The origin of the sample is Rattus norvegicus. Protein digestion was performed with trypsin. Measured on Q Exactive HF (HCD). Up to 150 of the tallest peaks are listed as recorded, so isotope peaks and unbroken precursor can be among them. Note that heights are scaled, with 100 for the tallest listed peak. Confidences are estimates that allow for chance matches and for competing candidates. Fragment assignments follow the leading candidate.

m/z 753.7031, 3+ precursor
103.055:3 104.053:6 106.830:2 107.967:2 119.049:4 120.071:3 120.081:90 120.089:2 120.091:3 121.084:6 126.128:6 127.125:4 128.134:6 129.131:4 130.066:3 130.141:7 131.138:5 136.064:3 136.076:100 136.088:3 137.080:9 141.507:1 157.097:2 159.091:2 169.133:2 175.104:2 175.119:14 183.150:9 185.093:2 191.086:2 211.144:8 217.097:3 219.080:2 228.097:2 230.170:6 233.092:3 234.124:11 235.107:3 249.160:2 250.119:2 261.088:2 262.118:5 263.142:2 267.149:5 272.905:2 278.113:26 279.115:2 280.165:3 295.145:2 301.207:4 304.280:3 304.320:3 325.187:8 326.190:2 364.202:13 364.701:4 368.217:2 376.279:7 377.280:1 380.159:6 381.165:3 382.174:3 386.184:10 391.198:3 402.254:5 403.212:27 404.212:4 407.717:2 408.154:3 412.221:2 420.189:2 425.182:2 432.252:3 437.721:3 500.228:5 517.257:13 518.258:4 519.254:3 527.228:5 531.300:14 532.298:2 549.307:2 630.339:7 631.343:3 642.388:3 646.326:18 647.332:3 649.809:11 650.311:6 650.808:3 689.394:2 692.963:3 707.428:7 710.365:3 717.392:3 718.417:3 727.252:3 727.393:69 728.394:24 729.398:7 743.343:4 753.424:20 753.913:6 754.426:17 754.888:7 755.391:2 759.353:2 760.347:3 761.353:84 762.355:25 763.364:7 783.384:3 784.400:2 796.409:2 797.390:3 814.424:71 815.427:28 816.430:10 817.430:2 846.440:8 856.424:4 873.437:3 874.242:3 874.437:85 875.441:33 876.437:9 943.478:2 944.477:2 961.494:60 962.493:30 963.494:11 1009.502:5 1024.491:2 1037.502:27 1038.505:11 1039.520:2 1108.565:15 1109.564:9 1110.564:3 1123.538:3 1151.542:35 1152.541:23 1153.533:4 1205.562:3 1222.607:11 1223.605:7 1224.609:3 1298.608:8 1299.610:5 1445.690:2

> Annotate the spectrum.
175.119: y1+
403.212: y3+
517.257: y4+
630.339: y5+
727.393: y6+
364.202: y6++
814.424: y7+
407.717: y7++
961.494: y8+
1108.565: y9+
1222.607: y10+
301.207: b1+
402.254: b2+
531.300: b3+
646.326: b4+
761.353: b5+
874.437: b6+
1037.502: b7+
1151.542: b8+
1298.608: b9+
1445.690: b10+
386.184: y3-NH3+
500.228: y4-NH3+
710.365: y6-NH3+
796.409: y7-H2O+
943.478: y8-H2O+
944.477: y8-NH3+
743.343: b5-H2O+
856.424: b6-H2O+
846.440: a6+
1009.502: a7+
157.097: int. SP-CO
183.150: int. PL-CO
185.093: int. SP
211.144: int. PL
217.097: int. FS-H2O
234.124: int. NF-CO
235.107: int. FS
250.119: int. YN-CO
262.118: int. NF
267.149: int. FF-CO
278.113: int. YN
295.145: int. FF
325.187: int. PLN
382.174: int. FFS
391.198: int. IYN
412.221: int. SPLN
425.182: int. YNF
104.053: immonium M
120.081: immonium F
136.076: immonium Y
230.170: intact tag
126.128: reporter
127.125: reporter
128.134: reporter
129.131: reporter
130.141: reporter
131.138: reporter
121.084: immonium F iso1
137.080: immonium Y iso1
279.115: int. YN iso1
326.190: int. PLN iso1
364.701: y6++ iso1
404.212: y3+ iso1
518.258: y4+ iso1
532.298: b3+ iso1
631.343: y5+ iso1
647.332: b4+ iso1
728.394: y6+ iso1
729.398: y6+ iso2
762.355: b5+ iso1
763.364: b5+ iso2
815.427: y7+ iso1
816.430: y7+ iso2
817.430: y7+ iso3
875.441: b6+ iso1
876.437: b6+ iso2
962.493: y8+ iso1
963.494: y8+ iso2
1038.505: b7+ iso1
1109.564: y9+ iso1
1110.564: y9+ iso2
1152.541: b8+ iso1
1223.605: y10+ iso1
1224.609: y10+ iso2
1299.610: b9+ iso1

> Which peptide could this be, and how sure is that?
[TMT6plex]-ATEN[Deamidated]DIYNFFSPLNPMR (99%)

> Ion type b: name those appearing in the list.
b1, b2, b3, b4, b5, b6, b7, b8, b9 and b10.